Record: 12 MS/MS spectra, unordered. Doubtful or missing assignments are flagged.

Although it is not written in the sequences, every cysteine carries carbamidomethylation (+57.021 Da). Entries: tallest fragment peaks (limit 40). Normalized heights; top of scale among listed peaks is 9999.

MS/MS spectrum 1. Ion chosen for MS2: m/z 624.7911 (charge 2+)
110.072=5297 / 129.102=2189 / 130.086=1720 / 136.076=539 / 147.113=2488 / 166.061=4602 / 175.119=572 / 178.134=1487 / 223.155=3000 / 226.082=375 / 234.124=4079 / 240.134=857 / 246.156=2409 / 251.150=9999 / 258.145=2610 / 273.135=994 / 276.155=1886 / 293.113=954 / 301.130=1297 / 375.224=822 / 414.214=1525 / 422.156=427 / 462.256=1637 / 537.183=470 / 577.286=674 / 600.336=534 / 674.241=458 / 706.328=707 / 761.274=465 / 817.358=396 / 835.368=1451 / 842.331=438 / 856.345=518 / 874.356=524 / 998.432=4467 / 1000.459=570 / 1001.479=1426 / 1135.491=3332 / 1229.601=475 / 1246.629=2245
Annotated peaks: 147.113 (y1 +K) | 276.155 (y2 +E) | 375.224 (y3 +V) | 462.256 (y4 +S) | 577.286 (y5 +D) | 706.328 (y6 +E) | 835.368 (y7 +E) | 998.432 (y8 +Y) | 1135.491 (y9 +H) | 251.150 (b2 +LH) | 414.214 (b3 +Y) | 874.356 (b7) | 129.102 (y1-H2O) | 130.086 (y1-NH3) | 258.145 (y2-H2O) | 817.358 (y7-H2O) | 856.345 (b7-H2O) | 223.155 (a2) | 273.135 (int(HY-CO)) | 293.113 (int(YE)) | 301.130 (int(HY)) | 422.156 (int(YEE)) | 537.183 (int(YEED)) | 110.072 (immonium H) | 136.076 (immonium Y)
Peptide matches: {"LHYEEDSVEK": 0.99}
Modified residues: none | Mass error: +0.5 ppm | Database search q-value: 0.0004

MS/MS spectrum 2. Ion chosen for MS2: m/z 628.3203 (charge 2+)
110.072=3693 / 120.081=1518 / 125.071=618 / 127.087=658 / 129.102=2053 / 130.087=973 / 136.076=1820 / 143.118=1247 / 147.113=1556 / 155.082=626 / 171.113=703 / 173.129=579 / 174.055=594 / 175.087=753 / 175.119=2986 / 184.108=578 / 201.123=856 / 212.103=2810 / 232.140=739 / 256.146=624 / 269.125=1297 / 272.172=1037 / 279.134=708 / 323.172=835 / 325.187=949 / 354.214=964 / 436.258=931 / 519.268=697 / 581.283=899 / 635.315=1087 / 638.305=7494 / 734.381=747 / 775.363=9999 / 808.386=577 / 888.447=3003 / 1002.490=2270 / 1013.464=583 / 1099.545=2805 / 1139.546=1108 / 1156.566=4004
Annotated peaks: 175.119 (y1 +R) | 232.140 (y2 +G) | 581.283 (y4 +FW(+15.99)) | 638.305 (y5 +G) | 775.363 (y6 +H) | 888.447 (y7 +L) | 1002.490 (y8 +N) | 1099.545 (y9 +P) | 1156.566 (y10 +G) | 1139.546 (y10-NH3) | 129.102 (a2) | 127.087 (int(GP-CO)) | 155.082 (int(GP)) | 184.108 (int(PN-CO)) | 212.103 (int(PN)) | 269.125 (int(GPN)) | 325.187 (int(PNL)) | 519.268 (int(PNLHG)) | 110.072 (immonium H) | 120.081 (immonium F)
Peptide matches: {"VGPNLHGFW(+15.99)GR": 0.75}

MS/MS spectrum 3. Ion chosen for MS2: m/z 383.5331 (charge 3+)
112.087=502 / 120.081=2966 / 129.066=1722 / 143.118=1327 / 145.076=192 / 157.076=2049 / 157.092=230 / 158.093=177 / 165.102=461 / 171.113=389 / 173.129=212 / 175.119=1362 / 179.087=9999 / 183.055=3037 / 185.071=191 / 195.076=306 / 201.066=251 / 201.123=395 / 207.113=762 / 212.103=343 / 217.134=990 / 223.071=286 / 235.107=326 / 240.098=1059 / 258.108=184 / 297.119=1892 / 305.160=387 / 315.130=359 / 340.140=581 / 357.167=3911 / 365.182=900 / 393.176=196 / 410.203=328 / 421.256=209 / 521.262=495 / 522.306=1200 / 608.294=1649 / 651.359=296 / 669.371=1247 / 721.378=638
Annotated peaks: 175.119 (y1 +R) | 721.378 (y5) | 315.130 (b3 +QGE) | 297.119 (b3-H2O) | 410.203 (b4-H2O) | 158.093 (a2) | 112.087 (immonium R-NH3) | 120.081 (immonium F)
Peptide matches: {"QGEIWVFNR": 0.45}

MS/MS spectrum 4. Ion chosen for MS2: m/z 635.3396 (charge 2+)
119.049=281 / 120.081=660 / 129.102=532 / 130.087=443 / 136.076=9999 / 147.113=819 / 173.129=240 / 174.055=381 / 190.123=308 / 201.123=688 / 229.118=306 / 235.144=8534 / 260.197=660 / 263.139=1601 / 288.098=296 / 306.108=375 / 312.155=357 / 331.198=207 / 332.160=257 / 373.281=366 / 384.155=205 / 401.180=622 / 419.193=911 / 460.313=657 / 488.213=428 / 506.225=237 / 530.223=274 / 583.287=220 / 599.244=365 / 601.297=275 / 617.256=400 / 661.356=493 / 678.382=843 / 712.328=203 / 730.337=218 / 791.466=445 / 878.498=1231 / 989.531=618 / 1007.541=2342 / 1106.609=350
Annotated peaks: 147.113 (y1 +K) | 260.197 (y2 +L) | 373.281 (y3 +L) | 460.313 (y4 +S) | 678.382 (y5 +W(+31.99)) | 791.466 (y6 +I) | 878.498 (y7 +S) | 1007.541 (y8 +E) | 1106.609 (y9 +V) | 263.139 (b2 +YV) | 129.102 (y1-H2O) | 130.087 (y1-NH3) | 661.356 (y5-NH3) | 989.531 (y8-H2O) | 235.144 (a2) | 173.129 (int(SI-CO)) | 201.123 (int(SI)) | 229.118 (int(VE)) | 288.098 (int(W(+31.99)S-H2O)) | 306.108 (int(W(+31.99)S)) | 332.160 (int(IW(+31.99))) | 401.180 (int(SIW(+31.99)-H2O)) | 419.193 (int(SIW(+31.99))) | 506.225 (int(SIW(+31.99)S)) | 136.076 (immonium Y)
Peptide matches: {"YVESIW(+31.99)SLLK": 0.90}
Modified residues: dioxidation on W6 | Mass error: -0.5 ppm | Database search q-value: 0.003

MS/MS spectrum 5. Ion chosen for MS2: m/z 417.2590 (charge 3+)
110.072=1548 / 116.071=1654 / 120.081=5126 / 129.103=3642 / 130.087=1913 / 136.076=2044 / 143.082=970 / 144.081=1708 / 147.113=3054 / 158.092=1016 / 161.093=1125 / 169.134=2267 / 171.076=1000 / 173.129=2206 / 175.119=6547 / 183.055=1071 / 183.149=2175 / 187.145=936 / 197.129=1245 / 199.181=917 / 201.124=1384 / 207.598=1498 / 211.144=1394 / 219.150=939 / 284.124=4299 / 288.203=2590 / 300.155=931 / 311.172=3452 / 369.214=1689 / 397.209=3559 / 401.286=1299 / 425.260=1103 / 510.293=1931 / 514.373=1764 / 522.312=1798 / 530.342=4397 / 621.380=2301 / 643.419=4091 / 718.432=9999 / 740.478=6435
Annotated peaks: 175.119 (y1 +R) | 530.342 (y4 +LNK) | 740.478 (y6 +PI) | 284.124 (b3 +PAD) | 397.209 (b4 +L) | 510.293 (b5 +I) | 158.092 (y1-NH3) | 369.214 (a4) | 300.155 (int(ADL))
Peptide matches: {"PADLIPILNKR": 0.99}
Modified residues: none | Mass error: -0.2 ppm | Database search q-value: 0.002

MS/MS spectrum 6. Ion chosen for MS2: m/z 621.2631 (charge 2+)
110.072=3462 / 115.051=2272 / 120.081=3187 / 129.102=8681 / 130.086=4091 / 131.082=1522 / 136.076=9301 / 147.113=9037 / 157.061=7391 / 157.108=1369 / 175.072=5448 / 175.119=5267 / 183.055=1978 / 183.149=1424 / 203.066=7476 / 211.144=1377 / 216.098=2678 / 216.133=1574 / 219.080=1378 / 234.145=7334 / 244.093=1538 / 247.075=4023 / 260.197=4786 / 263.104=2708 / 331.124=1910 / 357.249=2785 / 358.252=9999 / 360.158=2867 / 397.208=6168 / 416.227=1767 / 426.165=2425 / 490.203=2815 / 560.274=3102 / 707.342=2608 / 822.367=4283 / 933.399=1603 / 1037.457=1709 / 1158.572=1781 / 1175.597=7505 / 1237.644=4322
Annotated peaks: 147.113 (y1 +K) | 234.145 (y2 +S) | 397.208 (y3 +Y) | 560.274 (y4 +Y) | 707.342 (y5 +F) | 822.367 (y6 +D) | 1037.457 (y8 +SQ) | 203.066 (b2 +SD) | 129.102 (y1-H2O) | 130.086 (y1-NH3) | 216.133 (y2-H2O) | 933.399 (y7-NH3) | 175.072 (a2) | 216.098 (int(SQ)) | 244.093 (int(QD)) | 263.104 (int(DF)) | 331.124 (int(DSQ)) | 426.165 (int(DFY)) | 120.081 (immonium F) | 136.076 (immonium Y)
Peptide matches: {"SDSQDFYYSK via the M+2 peak": 0.99}
Modified residues: none | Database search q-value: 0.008

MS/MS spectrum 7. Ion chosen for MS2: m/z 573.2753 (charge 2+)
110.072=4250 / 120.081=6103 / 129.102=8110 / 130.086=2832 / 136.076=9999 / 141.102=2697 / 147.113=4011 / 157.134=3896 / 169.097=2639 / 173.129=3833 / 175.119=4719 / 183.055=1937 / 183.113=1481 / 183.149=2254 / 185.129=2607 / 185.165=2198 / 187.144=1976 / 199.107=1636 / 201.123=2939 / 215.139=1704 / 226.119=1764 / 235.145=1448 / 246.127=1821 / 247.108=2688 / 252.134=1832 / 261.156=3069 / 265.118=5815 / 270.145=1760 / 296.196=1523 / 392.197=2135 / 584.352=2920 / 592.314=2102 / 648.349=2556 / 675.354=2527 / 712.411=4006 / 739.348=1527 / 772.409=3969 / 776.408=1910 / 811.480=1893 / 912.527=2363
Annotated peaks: 147.113 (y1 +K) | 261.156 (y2 +N) | 392.197 (y3 +M) | 592.314 (y5 +SL) | 739.348 (y6 +M(+15.99)) | 129.102 (y1-H2O) | 130.086 (y1-NH3) | 675.354 (y6-CH4SO) | 265.118 (a2) | 136.076 (immonium Y)
Peptide matches: {"EYLM(+15.99)SLMNK via the M+1 peak": 0.99}
Modified residues: oxidation on M4 | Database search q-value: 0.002

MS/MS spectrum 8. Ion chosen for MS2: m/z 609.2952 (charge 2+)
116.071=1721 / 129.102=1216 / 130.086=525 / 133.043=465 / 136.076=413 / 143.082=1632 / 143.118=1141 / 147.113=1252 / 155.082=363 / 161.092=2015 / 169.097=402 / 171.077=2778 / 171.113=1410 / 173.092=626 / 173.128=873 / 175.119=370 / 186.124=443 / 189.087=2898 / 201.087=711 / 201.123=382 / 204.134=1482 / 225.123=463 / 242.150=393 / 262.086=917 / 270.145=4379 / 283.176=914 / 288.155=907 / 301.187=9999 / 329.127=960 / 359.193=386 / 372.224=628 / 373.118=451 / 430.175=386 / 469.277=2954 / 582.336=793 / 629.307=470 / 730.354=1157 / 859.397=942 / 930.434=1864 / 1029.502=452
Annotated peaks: 147.113 (y1 +K) | 204.134 (y2 +G) | 301.187 (y3 +P) | 372.224 (y4 +A) | 469.277 (y5 +P) | 629.307 (y6 +C) | 730.354 (y7 +T) | 859.397 (y8 +E) | 930.434 (y9 +A) | 1029.502 (y10 +V) | 189.087 (b2 +ST) | 288.155 (b3 +V) | 359.193 (b4 +A) | 129.102 (y1-H2O) | 130.086 (y1-NH3) | 186.124 (y2-H2O) | 283.176 (y3-H2O) | 171.077 (b2-H2O) | 270.145 (b3-H2O) | 161.092 (a2) | 143.118 (int(VA-CO)) | 155.082 (int(PG)) | 169.097 (int(PA)) | 171.113 (int(VA)) | 173.092 (int(AE-CO)) | 173.128 (int(TV-CO)) | 201.087 (int(AE)) | 201.123 (int(TV)) | 262.086 (int(TC)) | 329.127 (int(CPA)) | 430.175 (int(TCPA)) | 133.043 (immonium C(cam))
Peptide matches: {"STVAETCPAPGK": 0.99}
Modified residues: only the fixed ones | Mass error: +0.0 ppm | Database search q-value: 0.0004

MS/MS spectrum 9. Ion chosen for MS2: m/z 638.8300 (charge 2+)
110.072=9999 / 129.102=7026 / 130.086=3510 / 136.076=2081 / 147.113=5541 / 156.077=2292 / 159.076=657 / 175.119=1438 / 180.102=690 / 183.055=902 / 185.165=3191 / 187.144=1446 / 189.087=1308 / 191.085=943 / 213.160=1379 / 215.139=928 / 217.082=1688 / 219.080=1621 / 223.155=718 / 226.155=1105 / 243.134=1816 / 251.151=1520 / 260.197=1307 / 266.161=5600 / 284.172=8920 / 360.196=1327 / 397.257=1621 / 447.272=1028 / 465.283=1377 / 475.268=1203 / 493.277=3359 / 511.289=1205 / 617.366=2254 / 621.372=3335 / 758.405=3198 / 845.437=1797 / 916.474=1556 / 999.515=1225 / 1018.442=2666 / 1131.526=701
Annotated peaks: 147.113 (y1 +K) | 758.405 (y7) | 845.437 (y8 +S) | 916.474 (y9 +A) | 213.160 (b2 +VI) | 360.196 (b3 +M(+15.99)) | 129.102 (y1-H2O) | 130.086 (y1-NH3) | 999.515 (y10-CH4SO) | 185.165 (a2)
Peptide matches: {"VIM(+15.99)ASPTEQGVK via the M+1 peak": 0.70}

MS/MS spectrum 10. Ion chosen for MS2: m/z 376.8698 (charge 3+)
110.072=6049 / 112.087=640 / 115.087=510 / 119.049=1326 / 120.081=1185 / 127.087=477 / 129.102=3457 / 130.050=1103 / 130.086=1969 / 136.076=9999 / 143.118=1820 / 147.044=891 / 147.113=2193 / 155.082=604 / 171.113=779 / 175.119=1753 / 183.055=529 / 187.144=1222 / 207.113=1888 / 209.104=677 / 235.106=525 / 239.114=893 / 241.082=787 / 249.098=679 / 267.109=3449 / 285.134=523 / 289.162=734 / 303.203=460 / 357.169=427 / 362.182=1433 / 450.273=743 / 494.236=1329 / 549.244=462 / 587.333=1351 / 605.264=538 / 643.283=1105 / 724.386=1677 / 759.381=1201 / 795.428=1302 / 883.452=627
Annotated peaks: 147.113 (y1 +K) | 303.203 (y3 +GV) | 450.273 (y4 +F) | 587.333 (y5 +H) | 724.386 (y6 +H) | 795.428 (y7 +A) | 235.106 (b2 +YA) | 129.102 (y1-H2O) | 130.086 (y1-NH3) | 207.113 (a2) | 143.118 (int(AV-CO)) | 171.113 (int(AV)) | 209.104 (int(AH)) | 285.134 (int(HF)) | 110.072 (immonium H) | 120.081 (immonium F) | 136.076 (immonium Y)
Peptide matches: {"YAVAHHFGVK": 0.99}
Modified residues: none | Mass error: -0.0 ppm | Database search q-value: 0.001

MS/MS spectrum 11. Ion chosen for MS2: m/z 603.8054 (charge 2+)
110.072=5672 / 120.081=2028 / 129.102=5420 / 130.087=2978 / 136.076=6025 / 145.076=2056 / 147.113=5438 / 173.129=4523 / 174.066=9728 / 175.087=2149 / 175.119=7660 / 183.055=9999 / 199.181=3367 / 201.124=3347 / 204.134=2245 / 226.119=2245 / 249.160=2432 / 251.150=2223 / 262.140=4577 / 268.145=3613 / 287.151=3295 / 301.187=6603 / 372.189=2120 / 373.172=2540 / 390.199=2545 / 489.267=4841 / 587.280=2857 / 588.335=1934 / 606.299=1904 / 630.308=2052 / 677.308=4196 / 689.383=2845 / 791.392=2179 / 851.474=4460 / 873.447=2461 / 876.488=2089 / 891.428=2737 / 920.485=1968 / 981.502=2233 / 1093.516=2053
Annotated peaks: 147.113 (y1 +K) | 262.140 (y2 +D) | 390.199 (y3 +Q) | 489.267 (y4 +V) | 588.335 (y5 +V) | 689.383 (y6 +T) | 1093.516 (y9 +SDW(+15.99)) | 201.124 (b2 +IS) | 129.102 (y1-H2O) | 130.087 (y1-NH3) | 372.189 (y3-H2O) | 373.172 (y3-NH3) | 873.447 (y7-H2O) | 173.129 (a2)
Peptide matches: {"ISDW(+15.99)TVVQDK": 0.75}

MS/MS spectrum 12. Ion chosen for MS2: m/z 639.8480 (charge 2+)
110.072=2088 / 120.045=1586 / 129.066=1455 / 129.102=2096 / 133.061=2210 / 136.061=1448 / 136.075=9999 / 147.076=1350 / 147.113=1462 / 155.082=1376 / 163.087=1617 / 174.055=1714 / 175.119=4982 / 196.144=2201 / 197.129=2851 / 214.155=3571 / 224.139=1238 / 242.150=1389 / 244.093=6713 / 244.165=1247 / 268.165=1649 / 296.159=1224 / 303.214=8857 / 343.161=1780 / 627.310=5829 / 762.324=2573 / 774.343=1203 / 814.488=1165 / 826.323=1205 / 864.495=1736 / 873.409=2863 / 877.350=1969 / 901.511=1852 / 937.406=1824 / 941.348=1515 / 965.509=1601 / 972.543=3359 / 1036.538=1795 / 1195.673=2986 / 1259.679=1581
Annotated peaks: 175.119 (y1 +R) | 303.214 (y2 +K) | 965.509 (y8) | 1036.538 (y9 +A) | 242.150 (b2 +QL) | 901.511 (y8-CH4SO) | 972.543 (y9-CH4SO) | 224.139 (b2-H2O) | 296.159 (b3-NH3) | 214.155 (a2)
Peptide matches: {"QLASSM(+15.99)LLDKR via the M+1 peak": 0.65}

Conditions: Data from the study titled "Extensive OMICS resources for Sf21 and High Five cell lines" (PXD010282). The study covers Spodoptera frugiperda and Trichoplusia ni. Proteolysis: trypsin. Fragments with a clear isotope pattern were recalculated as singly charged ions.